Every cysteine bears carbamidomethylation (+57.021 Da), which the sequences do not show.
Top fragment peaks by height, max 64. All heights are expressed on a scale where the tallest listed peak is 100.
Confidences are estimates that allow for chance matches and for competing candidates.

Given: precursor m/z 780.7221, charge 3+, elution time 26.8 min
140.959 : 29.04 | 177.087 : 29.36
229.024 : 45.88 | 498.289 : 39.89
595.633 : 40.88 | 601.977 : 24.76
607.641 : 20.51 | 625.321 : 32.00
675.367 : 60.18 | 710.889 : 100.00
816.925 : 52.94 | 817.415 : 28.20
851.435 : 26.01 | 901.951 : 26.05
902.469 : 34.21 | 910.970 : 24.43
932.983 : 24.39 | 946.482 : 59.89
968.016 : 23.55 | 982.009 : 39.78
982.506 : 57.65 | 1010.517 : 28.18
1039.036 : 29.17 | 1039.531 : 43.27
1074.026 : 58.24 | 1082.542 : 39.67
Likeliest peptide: KRSRVAPAEPQEAPDSTAAGGSAS 90%
Modified residues: none
Theoretical neutral mass: 2339.1466 Da
Bond coverage: 10 of 23
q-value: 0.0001
Protein's organism: Homo sapiens
Stretches of unproven order: K1-E9, P10-E12, P14-D15, S16-T17, A23-S24
Explained peaks: y2 (177.09), b9^2 (498.29), b12^2 (675.37), b13^2 (710.89), b15^2 (816.93), b16-H2O^2 (851.44), b17-H2O^2 (901.95), b17-NH3^2 (902.47), b17^2 (910.97), b18^2 (946.48), b19^2 (982.01), b19^2 13C (982.51), b20^2 (1010.52), b21^2 (1039.04), b21^2 13C (1039.53), b22-NH3^2 (1074.03), b22^2 (1082.54)

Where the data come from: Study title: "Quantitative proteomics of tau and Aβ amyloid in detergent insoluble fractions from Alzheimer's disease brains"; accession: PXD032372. Species sampled: Homo sapiens. Recorded for this sample: material: frontal cortex; clinical group: Alzheimer's disease. Digestion of the proteins employed Lys-N. Spectra were acquired by HCD fragmentation; the instrument was Orbitrap Eclipse.